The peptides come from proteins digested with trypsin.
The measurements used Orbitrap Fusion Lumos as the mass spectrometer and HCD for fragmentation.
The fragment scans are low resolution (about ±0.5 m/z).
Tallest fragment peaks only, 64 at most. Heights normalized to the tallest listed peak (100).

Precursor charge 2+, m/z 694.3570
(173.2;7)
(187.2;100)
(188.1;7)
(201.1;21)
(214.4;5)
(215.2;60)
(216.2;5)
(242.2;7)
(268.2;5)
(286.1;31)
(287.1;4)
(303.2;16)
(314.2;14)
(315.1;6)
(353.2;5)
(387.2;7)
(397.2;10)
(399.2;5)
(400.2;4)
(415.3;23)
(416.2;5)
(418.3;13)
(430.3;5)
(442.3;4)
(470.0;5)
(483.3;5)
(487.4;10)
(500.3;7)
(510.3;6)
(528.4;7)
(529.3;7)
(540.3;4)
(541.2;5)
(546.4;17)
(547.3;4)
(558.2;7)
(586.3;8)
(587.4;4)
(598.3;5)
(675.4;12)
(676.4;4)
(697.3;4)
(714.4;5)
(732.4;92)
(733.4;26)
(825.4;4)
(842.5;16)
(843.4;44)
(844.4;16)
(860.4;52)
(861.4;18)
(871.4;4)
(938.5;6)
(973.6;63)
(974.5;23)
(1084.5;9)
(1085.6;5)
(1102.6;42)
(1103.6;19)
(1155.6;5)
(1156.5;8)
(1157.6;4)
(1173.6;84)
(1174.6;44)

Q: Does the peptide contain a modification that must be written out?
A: None to report.

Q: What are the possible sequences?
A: TLAELQGEQDGVK (near certain, 99%)

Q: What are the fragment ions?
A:
a2	187.2
b2	215.2
b3-H2O	268.2
b3	286.1
y3	303.2
a4	387.2
b4-H2O	397.2
b4	415.3
b4 isotope	416.2
y4	418.3
y9^2+	487.4
a5	500.3
b5-H2O	510.3
y5-NH3	529.3
y5	546.4
y5 isotope	547.3
y6	675.4
y6 isotope	676.4
y7-H2O	714.4
y7	732.4
y7 isotope	733.4
b8-NH3	825.4
b8	842.5
y8-NH3	843.4
y8-NH3 isotope	844.4
y8	860.4
y8 isotope	861.4
y9	973.6
y9 isotope	974.5
y10-H2O	1084.5
y10	1102.6
y10 isotope	1103.6
y11-H2O	1155.6
y11-NH3	1156.5
y11-NH3 isotope	1157.6
y11	1173.6
y11 isotope	1174.6

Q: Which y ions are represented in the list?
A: y3, y4, y5, y6, y7, y8, y9, y10 and y11.

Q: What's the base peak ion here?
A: m/z 187.2 corresponds to a2, i.e. the first 2 residues (TL), charge 1+, minus CO.